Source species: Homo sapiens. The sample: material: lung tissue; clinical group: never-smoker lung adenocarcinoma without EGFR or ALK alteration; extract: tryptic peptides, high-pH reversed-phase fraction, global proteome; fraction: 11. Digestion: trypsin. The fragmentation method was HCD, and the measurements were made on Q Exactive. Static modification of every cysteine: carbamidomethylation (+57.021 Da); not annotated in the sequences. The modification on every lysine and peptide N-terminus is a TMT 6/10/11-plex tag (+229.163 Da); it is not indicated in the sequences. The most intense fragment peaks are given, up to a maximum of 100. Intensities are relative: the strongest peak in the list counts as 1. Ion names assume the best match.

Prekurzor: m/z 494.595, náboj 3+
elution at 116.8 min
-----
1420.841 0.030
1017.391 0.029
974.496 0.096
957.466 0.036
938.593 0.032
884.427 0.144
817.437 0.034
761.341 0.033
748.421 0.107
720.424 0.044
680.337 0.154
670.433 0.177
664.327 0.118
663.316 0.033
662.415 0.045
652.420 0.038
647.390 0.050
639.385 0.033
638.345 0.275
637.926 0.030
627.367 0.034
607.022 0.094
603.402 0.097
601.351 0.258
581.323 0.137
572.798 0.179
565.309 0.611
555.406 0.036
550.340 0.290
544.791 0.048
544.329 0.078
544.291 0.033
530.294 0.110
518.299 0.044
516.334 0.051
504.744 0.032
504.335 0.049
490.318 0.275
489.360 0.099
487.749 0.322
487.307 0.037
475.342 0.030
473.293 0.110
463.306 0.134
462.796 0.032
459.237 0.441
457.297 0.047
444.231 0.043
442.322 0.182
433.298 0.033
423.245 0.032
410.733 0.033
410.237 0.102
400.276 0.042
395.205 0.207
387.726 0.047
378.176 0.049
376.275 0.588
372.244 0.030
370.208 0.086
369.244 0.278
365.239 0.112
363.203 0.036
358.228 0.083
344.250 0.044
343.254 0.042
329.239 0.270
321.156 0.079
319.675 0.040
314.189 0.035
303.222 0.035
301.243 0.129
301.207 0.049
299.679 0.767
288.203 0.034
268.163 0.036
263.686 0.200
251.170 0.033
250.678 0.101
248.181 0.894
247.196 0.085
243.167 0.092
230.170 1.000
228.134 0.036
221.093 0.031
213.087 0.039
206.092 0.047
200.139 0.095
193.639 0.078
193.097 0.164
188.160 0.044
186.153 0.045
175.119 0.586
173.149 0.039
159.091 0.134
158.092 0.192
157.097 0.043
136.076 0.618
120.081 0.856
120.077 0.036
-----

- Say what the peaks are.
  imm F (120.081) | imm Y (136.076) | y1-NH3 (158.092) | y1 (175.119) | int. GY-CO (193.097) | b1++ (193.639) | int. PD (213.087) | int. GY (221.093) | int. GLG (228.134) | cleaved tag (230.170) | b3++ (299.679) | b4-NH3++ (319.675) | y2-NH3 (321.156) | y3-NH3 (378.176) | y3 (395.205) | b6++ (459.237) | b7++ (487.749) | b8++ (544.291) | y5 (565.309) | b9++ (572.798) | b3-NH3 (581.323) | b4-NH3 (638.345) | y6-NH3 (663.316) | y6 (680.337) | y8 (884.427) | b7-NH3 (957.466) | b7 (974.496)

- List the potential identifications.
  RPDGFDGLGYR
ID confidence: 99%